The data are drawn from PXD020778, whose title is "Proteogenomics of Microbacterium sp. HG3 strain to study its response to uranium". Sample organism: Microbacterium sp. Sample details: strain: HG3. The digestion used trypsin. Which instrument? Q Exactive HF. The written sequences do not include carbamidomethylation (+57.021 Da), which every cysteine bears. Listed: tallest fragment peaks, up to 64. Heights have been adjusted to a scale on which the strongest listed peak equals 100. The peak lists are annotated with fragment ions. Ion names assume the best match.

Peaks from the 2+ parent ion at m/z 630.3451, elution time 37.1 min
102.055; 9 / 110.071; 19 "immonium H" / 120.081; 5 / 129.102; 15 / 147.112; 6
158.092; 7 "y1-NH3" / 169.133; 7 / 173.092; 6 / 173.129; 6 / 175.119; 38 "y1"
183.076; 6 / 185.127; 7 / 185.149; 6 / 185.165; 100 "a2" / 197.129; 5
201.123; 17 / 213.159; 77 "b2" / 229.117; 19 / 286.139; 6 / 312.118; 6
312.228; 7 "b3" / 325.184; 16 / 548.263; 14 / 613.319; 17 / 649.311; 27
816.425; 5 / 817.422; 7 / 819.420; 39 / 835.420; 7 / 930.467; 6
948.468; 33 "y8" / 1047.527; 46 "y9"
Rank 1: LVVDHDVVAHR
Certainty: 90%
Next best: none
Mass error: -2.0 ppm
Explained intensity: 55%
Cleavages seen: 3 of 10
Protein match: DUF6259 domain-containing protein (NS220_05045, A0A147EZ28)
Protein positions: 599-609